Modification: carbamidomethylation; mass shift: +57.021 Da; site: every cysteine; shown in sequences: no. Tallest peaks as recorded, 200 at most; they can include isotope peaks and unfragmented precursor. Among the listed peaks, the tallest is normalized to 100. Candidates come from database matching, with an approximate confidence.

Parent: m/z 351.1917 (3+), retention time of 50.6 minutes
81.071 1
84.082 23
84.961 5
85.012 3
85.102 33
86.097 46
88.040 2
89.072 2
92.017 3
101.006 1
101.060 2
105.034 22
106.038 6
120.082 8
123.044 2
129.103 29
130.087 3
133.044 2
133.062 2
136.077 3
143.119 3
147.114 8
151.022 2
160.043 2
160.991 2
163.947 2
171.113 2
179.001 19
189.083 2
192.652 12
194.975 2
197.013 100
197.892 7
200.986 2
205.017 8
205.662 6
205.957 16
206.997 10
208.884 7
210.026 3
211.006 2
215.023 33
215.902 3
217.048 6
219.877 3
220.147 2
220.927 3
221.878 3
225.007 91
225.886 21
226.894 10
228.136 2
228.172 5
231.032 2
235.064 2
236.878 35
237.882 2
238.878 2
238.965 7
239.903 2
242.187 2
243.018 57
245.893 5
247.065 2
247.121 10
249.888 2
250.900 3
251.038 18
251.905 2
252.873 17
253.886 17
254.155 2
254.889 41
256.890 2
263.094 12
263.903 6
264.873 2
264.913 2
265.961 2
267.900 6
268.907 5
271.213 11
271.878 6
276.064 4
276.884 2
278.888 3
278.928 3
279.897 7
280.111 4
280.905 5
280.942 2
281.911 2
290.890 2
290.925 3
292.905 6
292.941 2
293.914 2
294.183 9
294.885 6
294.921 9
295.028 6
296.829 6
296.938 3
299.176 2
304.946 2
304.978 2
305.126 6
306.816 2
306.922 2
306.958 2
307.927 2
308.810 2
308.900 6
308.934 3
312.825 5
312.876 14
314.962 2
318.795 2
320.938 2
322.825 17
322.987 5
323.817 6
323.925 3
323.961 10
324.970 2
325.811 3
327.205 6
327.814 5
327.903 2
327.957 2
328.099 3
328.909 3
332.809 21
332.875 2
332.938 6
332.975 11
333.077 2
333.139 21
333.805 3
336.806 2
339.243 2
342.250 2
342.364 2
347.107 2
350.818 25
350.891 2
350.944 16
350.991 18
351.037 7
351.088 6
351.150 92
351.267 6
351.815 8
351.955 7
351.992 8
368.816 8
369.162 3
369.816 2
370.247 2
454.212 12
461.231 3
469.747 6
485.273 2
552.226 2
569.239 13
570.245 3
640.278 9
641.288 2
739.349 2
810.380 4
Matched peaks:
86.097 imm. L/I
129.103 y1-H2O
84.082 imm. K-NH3
569.239 y4
454.212 y3
247.121 y6 3+
640.278 y5
294.183 y2
147.114 y1
120.082 imm. F
469.747 y8 2+
810.380 y7
570.245 y4 isotope
461.231 y8-NH3 2+
130.087 y1-NH3
739.349 y6
242.187 b2
88.040 imm. D
133.044 imm. C(cam)
Best match: IKAVADCFK
Estimated confidence: fairly high
Other candidates: -
PTMs: only the fixed ones
Calculated mass: 1050.5532 Da
Matched intensity: 13%
Backbone bonds with an ion: 8 of 8
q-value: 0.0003
Stretches of unproven order: none

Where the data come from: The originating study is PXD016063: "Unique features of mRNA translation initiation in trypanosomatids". The study covers Leishmania tarentolae and Trypanosoma cruzi strain CL Brener. The sample was digested using trypsin. Data acquired on Q Exactive.